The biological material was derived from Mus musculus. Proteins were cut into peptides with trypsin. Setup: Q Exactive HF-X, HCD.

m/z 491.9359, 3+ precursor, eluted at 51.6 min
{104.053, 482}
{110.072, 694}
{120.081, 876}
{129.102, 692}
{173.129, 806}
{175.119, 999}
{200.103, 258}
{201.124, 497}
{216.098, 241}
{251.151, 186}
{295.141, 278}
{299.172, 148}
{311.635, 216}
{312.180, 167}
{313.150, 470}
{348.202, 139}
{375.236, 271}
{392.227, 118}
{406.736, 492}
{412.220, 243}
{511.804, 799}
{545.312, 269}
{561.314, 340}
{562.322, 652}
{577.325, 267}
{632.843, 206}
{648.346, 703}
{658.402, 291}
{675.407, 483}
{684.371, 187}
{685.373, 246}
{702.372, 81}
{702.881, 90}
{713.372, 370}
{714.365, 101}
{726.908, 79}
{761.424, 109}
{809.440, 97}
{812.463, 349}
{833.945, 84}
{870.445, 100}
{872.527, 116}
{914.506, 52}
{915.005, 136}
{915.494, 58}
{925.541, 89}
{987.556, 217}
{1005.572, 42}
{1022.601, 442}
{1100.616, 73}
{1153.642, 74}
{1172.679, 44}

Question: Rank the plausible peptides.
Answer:
#1 NNRLGSALSWSIR - confident, 99%

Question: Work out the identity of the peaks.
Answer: 175.119 [y1]; 375.236 [y3]; 561.314 [y4]; 648.346 [y5]; 761.424 [y6]; 545.312 [y10++]; 713.372 [b7]; 809.440 [b8-NH3]; 685.373 [a7]; 216.098 [int GSA]
Probable co-eluting peptide: LSPSQVAQMPLHLHLHR/4 at m/z 491.77, with 201.124 [b2]; 312.180 [y2]; 562.322 [y4]; 675.407 [y5]; 812.463 [y6]; 1022.601 [y8]; 1153.642 [y9]